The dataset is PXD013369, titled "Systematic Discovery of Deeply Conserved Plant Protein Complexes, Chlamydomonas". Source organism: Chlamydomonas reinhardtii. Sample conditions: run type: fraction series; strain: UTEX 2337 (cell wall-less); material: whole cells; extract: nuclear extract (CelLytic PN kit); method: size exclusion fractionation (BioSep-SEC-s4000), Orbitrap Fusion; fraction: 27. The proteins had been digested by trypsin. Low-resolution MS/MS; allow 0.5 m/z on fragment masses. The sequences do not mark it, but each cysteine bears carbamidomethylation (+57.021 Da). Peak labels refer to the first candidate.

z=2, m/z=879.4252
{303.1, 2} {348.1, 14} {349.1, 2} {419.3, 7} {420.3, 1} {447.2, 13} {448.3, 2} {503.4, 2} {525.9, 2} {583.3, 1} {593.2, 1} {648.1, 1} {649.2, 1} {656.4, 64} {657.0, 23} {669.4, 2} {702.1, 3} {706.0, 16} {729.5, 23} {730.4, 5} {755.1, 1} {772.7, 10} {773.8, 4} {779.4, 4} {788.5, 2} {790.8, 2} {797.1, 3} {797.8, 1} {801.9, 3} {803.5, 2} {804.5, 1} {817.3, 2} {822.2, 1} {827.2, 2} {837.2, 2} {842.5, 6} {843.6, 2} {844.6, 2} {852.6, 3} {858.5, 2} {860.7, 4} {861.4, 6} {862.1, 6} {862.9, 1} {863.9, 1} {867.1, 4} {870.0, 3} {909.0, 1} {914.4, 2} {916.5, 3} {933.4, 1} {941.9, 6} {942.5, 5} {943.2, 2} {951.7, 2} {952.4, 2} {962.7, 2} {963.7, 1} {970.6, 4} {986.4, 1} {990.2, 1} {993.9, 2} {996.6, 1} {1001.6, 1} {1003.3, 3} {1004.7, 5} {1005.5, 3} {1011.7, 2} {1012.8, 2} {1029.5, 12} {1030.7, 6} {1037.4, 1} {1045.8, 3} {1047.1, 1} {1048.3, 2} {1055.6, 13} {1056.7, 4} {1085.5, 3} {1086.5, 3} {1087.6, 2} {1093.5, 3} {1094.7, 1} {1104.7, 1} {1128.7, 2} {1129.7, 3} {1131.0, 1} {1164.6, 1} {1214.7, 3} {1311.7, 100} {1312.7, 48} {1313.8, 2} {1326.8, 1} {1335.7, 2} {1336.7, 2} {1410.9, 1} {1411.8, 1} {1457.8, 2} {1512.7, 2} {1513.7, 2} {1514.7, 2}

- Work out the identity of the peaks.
  b3 (348.1); a4 (419.3); b4 (447.2); b4 13C (448.3); y12(2+) (656.4); y13(2+) (706.0); y7 (729.5); y7 13C (730.4); y14(2+) (779.4); b7 (788.5); y8 (842.5); y8 13C (843.6); b8 (916.5); y9 (970.6); b9 (1029.5); b9 13C (1030.7); y10 (1085.5); y11 (1214.7); y12 (1311.7); y12 13C (1312.7); b13 (1457.8)

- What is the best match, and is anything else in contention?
  AEFVPEDQLPEAMGPK
Match confidence: 0.99
Also possible: none found

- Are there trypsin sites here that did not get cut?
  It has none.

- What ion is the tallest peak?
  m/z 1311.7: y12, the last 12 residues (PEDQLPEAMGPK), charge 1+.